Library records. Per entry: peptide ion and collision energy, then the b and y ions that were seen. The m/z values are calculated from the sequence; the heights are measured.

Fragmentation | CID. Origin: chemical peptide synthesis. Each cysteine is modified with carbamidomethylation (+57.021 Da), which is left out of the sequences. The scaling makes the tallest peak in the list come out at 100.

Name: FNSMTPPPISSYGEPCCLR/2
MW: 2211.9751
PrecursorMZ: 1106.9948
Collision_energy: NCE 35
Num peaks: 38
349.151 1 b3
448.234 1 y3
480.191 1 b4
571.242 1 y9++
581.239 3 b5
608.264 1 y4
614.758 1 y10++
671.300 1 y11++
678.292 1 b6
705.317 22 y5
719.826 2 y12++
768.353 6 y13++
775.344 1 b7
816.879 100 y14++
834.360 1 y6
867.403 12 y15++
872.397 1 b8
891.381 7 y7
932.923 1 y16++
976.439 4 y17++
985.481 4 b9
1054.444 4 y8
1072.513 3 b10
1141.476 6 y9
1159.545 1 b11
1228.509 8 y10
1322.609 2 b12
1379.630 1 b13
1438.645 3 y12
1508.673 9 b14
1535.698 6 y13
1605.725 1 b15
1632.751 34 y14
1733.799 2 y15
1765.756 1 b16
1864.839 1 y16
1925.787 1 b17
1951.871 1 y17

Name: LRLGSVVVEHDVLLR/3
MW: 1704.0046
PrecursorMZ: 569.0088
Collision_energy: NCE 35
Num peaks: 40
175.119 6 y1
192.142 1 b3++
201.147 3 y3++
264.169 1 b5++
270.192 4 b2
288.203 9 y2
308.195 1 y5++
313.703 2 b6++
363.237 7 b7++
376.724 91 y6++
383.277 3 b3
401.287 20 y3
412.771 6 b8++
440.298 4 b4
441.246 19 y7++
477.293 3 b9++
490.780 36 y8++
500.355 52 y4
527.330 8 b5
540.314 22 y9++
545.822 30 b10++
589.848 6 y10++
603.336 64 b11++
615.382 97 y5
626.398 59 b6
633.364 6 y11++
652.870 42 b12++
661.875 6 y12++
709.412 35 b13++
718.417 19 y13++
725.467 100 b7
752.441 95 y6
765.954 24 b14++
796.468 29 y14++
824.535 54 b8
881.484 60 y7
953.578 61 b9
980.552 23 y8
1079.621 2 y9
1090.637 1 b10

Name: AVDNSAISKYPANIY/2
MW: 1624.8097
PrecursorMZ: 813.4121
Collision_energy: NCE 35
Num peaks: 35
286.140 1 b3
295.165 2 y2
400.183 1 b4
409.208 1 y3
434.732 1 y7++
478.248 1 y8++
480.245 1 y4
487.215 2 b5
525.267 1 b10++
558.252 4 b6
570.308 1 y10++
573.793 1 b11++
577.298 37 y5
609.312 1 b12++
613.824 1 y11++
666.333 17 b13++
671.336 11 b7
722.875 100 b14++
728.359 2 y13++
740.361 18 y6
758.368 4 b8
777.894 1 y14++
868.456 9 y7
886.463 11 b9
955.488 28 y8
1049.526 47 b10
1068.572 10 y9
1139.609 5 y10
1146.579 1 b11
1217.616 6 b12
1226.642 1 y11
1331.659 6 b13
1340.684 1 y12
1444.743 1 b14
1455.711 1 y13

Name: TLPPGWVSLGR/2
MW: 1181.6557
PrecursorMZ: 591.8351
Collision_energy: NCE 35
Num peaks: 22
175.119 1 y1
215.139 1 b2
232.140 1 y2
266.166 1 y5++
312.192 1 b3
345.224 1 y3
359.206 1 y6++
432.257 1 y4
436.243 1 y8++
466.266 1 b5
484.769 100 y9++
531.325 1 y5
541.311 1 y10++
652.345 1 b6
717.404 1 y6
751.414 1 b7
774.426 1 y7
838.446 1 b8
871.478 1 y8
951.530 1 b9
968.531 5 y9
1008.551 1 b10

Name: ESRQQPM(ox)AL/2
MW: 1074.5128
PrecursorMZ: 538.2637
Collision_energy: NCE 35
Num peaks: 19
203.139 8 y2
217.082 1 b2
251.124 1 b4++
350.174 2 y3
363.680 1 b6++
373.183 8 b3
430.226 2 y7++
437.198 24 b7++
447.227 100 y4
472.716 82 b8++
501.242 5 b4
575.286 5 y5
629.300 57 b5
703.344 3 y6
726.353 1 b6
859.445 1 y7
873.388 7 b7
944.425 3 b8
946.477 1 y8